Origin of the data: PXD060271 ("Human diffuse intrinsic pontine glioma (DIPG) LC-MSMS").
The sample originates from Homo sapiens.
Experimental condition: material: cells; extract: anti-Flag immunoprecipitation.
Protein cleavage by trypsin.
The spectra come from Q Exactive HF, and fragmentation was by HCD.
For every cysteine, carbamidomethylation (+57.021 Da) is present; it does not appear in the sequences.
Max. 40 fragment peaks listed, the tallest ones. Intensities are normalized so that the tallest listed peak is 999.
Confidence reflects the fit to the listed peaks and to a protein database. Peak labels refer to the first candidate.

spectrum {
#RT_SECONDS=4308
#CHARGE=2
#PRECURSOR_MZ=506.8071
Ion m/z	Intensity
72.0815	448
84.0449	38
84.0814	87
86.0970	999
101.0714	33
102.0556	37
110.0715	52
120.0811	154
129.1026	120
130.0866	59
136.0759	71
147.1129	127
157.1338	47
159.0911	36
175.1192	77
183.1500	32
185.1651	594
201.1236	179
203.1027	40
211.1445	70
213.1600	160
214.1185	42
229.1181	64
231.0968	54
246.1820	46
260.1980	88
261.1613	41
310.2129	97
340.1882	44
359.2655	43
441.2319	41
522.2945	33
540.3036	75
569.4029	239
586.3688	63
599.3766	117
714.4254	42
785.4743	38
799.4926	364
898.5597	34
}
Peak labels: 147.1129 [y1 +K]; 260.1980 [y2 +L]; 599.3766 [y5 +PEI]; 799.4926 [y7 +SL]; 214.1185 [b2 +VN]; 129.1026 [y1-H2O]; 130.0866 [y1-NH3]; 183.1500 [internal LP-CO]; 201.1236 [internal SL]; 211.1445 [internal LP]; 340.1882 [internal LPE]; 72.0815 [imm V]; 84.0449 [imm E-H2O]; 84.0814 [imm K-NH3]; 86.0970 [imm L/I]; 102.0556 [imm E]
Sequence: VNSLPEILK, very likely
Mods: none
Share of listed intensity explained: 57%
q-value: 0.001
Protein: Sacsin (SACS, Q9NZJ4)